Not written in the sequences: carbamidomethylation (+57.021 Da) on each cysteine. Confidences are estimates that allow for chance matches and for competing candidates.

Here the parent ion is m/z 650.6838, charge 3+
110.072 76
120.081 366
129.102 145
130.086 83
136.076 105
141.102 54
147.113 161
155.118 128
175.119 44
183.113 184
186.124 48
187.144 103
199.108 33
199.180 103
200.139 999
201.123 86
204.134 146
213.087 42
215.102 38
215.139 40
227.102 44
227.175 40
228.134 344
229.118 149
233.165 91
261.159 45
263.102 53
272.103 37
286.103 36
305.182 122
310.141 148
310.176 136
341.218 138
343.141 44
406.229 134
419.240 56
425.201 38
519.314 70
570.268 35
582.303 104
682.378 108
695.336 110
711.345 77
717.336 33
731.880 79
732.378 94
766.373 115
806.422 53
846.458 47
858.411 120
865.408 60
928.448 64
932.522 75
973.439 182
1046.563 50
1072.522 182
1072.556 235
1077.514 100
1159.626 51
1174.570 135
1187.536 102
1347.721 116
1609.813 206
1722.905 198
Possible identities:
1. NLLFDSTLNHLYITTGK - firm
Modified residues: none
Elemental formula: C89H140N22O27
Precursor mass error: +1.9 ppm
Backbone bonds with an ion: 12 of 16
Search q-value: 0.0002
Identified fragments: {"110.072": "imm(H)", "120.081": "imm(F)", "129.102": "y1-H2O", "130.086": "y1-NH3", "136.076": "imm(Y)", "147.113": "y1", "186.124": "y2-H2O", "187.144": "int. TL-CO", "199.180": "int. LL-CO", "200.139": "a2", "204.134": "y2", "215.139": "int. TL", "227.175": "int. LL", "228.134": "b2", "233.165": "int. LF-CO", "261.159": "int. LF", "263.102": "int. FD", "305.182": "y3", "341.218": "b3", "406.229": "y4", "519.314": "y5", "682.378": "y6", "731.880": "y13 2+", "732.378": "y13 2+ M+1", "932.522": "y8", "1046.563": "y9", "1347.721": "y12", "1609.813": "y14", "1722.905": "y15"}

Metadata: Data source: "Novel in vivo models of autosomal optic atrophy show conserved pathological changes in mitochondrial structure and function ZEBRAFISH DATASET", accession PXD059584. This one is from Danio rerio. Recorded for this sample: material: larval heads. Proteins were proteolysed with trypsin. Spectra were acquired on Q Exactive. Fragment peaks have been charge-reduced to 1+ wherever their charge could be determined.